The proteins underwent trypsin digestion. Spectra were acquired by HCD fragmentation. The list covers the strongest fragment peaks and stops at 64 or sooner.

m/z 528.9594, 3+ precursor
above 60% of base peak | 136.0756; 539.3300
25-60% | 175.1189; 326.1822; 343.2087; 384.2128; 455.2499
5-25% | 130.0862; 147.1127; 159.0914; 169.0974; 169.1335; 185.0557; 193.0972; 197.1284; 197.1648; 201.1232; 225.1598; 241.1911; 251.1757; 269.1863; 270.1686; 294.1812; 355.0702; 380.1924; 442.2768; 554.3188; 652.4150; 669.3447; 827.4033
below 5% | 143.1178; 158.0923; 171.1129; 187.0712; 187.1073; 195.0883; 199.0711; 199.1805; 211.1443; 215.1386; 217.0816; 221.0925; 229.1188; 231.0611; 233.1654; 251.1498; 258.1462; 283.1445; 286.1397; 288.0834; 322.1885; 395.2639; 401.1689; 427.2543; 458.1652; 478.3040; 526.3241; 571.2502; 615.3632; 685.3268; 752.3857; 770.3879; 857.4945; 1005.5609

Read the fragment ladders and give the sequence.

The precursor sits at m/z 528.9594 with charge 3+, so the neutral mass is 1583.856 Da.

In the y series, reading runs from the C-terminus and begins at water plus a proton (19.018):
y1 175.1189: +156.1011 = R
y3 343.2087: +168.0898 = a mass that would fit A + P
y4 442.2768: +99.0681 = V
y5 539.3300: +97.0532 = P
y6 652.4150: +113.0850 = L/I
Gap from the last y ion to MH+: 932.45 = a gap, not read here

b ions in order from the N-terminus, measured from a proton (1.007):
b 269.1863: +268.1790 = a gap, not read here
b 384.2128: +115.0265 = D
b 455.2499: +71.0371 = A
b 554.3188: +99.0689 = V
b 669.3447: +115.0259 = D
b 770.3879: +101.0432 = T

Joining the ladders at b 770.3879 and y 652.4150: 163.07 = Y

Putting the steps together: {268.1790}DAVDTYLPV{168.0898}R. This is not a full sequence. Leu and Ile weigh the same, so both are written L.

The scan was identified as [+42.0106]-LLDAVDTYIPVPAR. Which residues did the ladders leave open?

268.1790 Da is [+42.0106]-LL, whose residues add up to 268.179.
168.0898 Da is PA, whose residues add up to 168.090.
Calculated mass 1583.856 Da; observed 1583.856 Da.

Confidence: near certain
Assignments:
mz,ion
136.0756,imm. Y
143.1178,int AV-CO
158.0923,y1-NH3
169.0974,int PA
169.1335,int PV-CO
171.1129,int AV
175.1189,y1
187.0712,int DA
197.1284,int PV
199.0711,int DT-H2O
201.1232,int LD-CO
211.1443,int IP
217.0816,int DT
229.1188,int LD
241.1911,a2
251.1757,b2-H2O
269.1863,b2
270.1686,y5++
286.1397,int DAV
294.1812,int PVP
326.1822,y3-NH3
343.2087,y3
384.2128,b3
401.1689,int DAVD
427.2543,a4
442.2768,y4
455.2499,b4
526.3241,a5
539.3300,y5
554.3188,b5
652.4150,y6
669.3447,b6
752.3857,b7-H2O
770.3879,b7